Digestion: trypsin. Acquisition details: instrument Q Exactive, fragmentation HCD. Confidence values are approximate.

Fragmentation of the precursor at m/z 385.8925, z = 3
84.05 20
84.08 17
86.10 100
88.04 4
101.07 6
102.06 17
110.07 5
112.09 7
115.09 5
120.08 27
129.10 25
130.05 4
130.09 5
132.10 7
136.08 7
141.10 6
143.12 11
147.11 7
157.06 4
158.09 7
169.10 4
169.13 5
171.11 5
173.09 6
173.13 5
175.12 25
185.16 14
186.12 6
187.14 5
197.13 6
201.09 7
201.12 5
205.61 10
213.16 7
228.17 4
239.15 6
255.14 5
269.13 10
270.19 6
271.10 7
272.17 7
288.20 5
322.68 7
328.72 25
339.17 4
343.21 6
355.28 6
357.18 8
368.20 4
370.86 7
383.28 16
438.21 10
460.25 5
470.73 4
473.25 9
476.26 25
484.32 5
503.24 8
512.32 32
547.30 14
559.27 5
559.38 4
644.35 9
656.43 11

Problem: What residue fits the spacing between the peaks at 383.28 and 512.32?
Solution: A difference of 129.04 is observed; it matches glutamate (E), residue mass 129.04.

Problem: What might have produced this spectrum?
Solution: RLIEPAGFRP 0.99

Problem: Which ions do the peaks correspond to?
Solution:
- imm. E-H2O, 84.05
- imm. L/I, 86.10
- imm. E, 102.06
- imm. R-NH3, 112.09
- imm. F, 120.08
- y2-NH3, 255.14
- b2, 270.19
- y2, 272.17
- y6²⁺, 322.68
- a3, 355.28
- b3, 383.28
- y4, 476.26
- a4, 484.32
- b4, 512.32
- y5, 547.30
- y6, 644.35